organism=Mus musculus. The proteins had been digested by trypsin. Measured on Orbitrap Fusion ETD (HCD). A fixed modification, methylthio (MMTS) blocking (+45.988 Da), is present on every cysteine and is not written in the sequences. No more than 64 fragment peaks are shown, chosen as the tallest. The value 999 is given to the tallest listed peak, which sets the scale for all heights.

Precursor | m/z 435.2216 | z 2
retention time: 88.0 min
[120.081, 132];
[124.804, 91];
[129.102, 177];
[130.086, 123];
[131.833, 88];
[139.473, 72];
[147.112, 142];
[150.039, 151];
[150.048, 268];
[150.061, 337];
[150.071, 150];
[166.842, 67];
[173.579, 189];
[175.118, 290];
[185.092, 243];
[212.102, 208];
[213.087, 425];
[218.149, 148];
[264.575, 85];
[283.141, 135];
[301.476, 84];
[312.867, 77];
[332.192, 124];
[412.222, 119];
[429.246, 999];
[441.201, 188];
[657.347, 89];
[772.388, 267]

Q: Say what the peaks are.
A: y1 +K 147.112 | y2 +A 218.149 | y3 +N 332.192 | y4 +P 429.246 | y6 +ID 657.347 | y7 +D 772.388 | b2 +PD 213.087 | b4 +ID 441.201 | y1-H2O 129.102 | y1-NH3 130.086 | y4-NH3 412.222 | a2 185.092 | internal PN 212.102 | internal PNA 283.141

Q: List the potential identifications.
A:
* PDIDPNAK - high